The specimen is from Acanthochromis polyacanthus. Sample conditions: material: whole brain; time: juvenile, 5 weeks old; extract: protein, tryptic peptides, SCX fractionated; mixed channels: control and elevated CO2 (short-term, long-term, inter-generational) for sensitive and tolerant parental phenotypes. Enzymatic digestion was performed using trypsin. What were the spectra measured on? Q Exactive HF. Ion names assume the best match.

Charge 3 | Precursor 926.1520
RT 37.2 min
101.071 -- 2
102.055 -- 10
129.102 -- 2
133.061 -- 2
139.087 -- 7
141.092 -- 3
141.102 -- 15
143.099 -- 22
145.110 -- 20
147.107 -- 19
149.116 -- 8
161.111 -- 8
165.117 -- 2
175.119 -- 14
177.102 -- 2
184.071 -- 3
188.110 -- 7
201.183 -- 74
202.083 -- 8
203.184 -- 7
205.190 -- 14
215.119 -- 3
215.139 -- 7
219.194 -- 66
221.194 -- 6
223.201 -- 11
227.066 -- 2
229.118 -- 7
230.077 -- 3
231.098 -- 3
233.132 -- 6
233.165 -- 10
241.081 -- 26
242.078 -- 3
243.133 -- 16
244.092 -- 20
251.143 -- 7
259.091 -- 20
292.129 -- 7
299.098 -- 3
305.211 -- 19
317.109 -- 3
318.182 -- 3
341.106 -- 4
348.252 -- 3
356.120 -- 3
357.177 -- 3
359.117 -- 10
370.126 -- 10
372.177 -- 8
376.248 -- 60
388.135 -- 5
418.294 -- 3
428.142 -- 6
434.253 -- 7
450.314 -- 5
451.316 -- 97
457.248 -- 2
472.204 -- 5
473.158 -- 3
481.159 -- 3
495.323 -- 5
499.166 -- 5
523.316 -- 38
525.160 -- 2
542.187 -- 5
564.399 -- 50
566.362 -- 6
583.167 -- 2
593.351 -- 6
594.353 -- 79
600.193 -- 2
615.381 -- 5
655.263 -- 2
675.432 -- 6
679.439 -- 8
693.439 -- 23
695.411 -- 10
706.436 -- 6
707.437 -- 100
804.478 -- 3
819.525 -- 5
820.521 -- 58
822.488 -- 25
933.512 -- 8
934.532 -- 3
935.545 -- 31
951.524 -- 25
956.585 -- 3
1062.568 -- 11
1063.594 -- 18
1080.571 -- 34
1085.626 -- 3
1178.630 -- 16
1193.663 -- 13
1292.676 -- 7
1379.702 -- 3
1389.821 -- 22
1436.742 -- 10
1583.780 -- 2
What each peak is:
| m/z | ion |
|---|---|
| 451.316 | y1 |
| 564.399 | y2 |
| 693.439 | y3 |
| 822.488 | y4 |
| 951.524 | y5 |
| 1080.571 | y6 |
| 1193.663 | y7 |
| 376.248 | b1 |
| 523.316 | b2 |
| 594.353 | b3 |
| 707.437 | b4 |
| 820.521 | b5 |
| 935.545 | b6 |
| 1063.594 | b7 |
| 1178.630 | b8 |
| 1292.676 | b9 |
| 1379.702 | b10 |
| 1436.742 | b11 |
| 1583.780 | b12 |
| 675.432 | y3-H2O |
| 804.478 | y4-H2O |
| 933.512 | y5-H2O |
| 1062.568 | y6-H2O |
| 348.252 | a1 |
| 495.323 | a2 |
| 566.362 | a3 |
| 679.439 | a4 |
| 184.071 | NS-H2O internal |
| 202.083 | NS internal |
| 215.139 | IE-CO internal |
| 229.118 | ID internal |
| 230.077 | DN internal |
| 231.098 | EE-CO internal |
| 241.081 | EE-H2O internal |
| 243.133 | IE internal |
| 244.092 | DQ internal |
| 259.091 | EE internal |
| 292.129 | SGF internal |
| 299.098 | DNS-H2O internal |
| 317.109 | DNS internal |
| 318.182 | GFI internal |
| 357.177 | IDQ internal |
| 359.117 | DQD internal |
| 370.126 | EEE-H2O internal |
| 372.177 | IEE internal |
| 388.135 | EEE internal |
| 472.204 | IDQD internal |
| 473.158 | DQDN internal |
| 101.071 | imm Q |
| 102.055 | imm E |
| 305.211 | intact tag |
Possible sequences:
* [+304.2054]-AFAIIDQDNSGFIEEEELK[+304.2054] (prob. 99%)
Modified residues: an iTRAQ 8-plex tag on the N-terminus and an iTRAQ 8-plex tag on K19; Chemical formula: C110[13C]14H194N28[15N]2O41; Calculated monoisotopic mass: 2775.4428 Da; Precursor mass error: -3.1 ppm; Explained intensity: 67%; Bond coverage: 18 of 18; Species: Acanthochromis polyacanthus; Order taken from the database: none